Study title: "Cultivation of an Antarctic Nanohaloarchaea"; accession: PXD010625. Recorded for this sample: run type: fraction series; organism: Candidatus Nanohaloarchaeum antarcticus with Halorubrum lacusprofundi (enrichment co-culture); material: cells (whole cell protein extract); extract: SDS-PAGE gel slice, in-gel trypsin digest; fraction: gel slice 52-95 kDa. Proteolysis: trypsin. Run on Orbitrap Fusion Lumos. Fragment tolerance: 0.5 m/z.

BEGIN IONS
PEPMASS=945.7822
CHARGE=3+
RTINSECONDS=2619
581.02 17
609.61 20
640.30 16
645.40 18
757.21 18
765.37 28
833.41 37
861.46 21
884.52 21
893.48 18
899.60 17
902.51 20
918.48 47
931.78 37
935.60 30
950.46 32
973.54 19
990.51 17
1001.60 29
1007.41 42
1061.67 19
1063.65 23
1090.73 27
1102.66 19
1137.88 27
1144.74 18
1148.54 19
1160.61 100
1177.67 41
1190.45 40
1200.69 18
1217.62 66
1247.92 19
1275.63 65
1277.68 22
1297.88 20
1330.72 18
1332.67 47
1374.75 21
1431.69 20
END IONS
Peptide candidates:
  WTDLEALDFEALVDPLNQSD(cam)TTER (confidence 20%)
  WTDLEALDFEALVDPLNQSDTTE(cam)R (confidence 15%)
Annotated peaks for the first candidate:
m/z 1160.61: y20^2
m/z 1217.62: y10
m/z 1332.67: y11
m/z 1007.41: y8
m/z 765.37: y6
m/z 609.61: y10^2
m/z 1431.69: y12
m/z 645.40: b5
m/z 893.48: y7
m/z 990.51: y8-NH3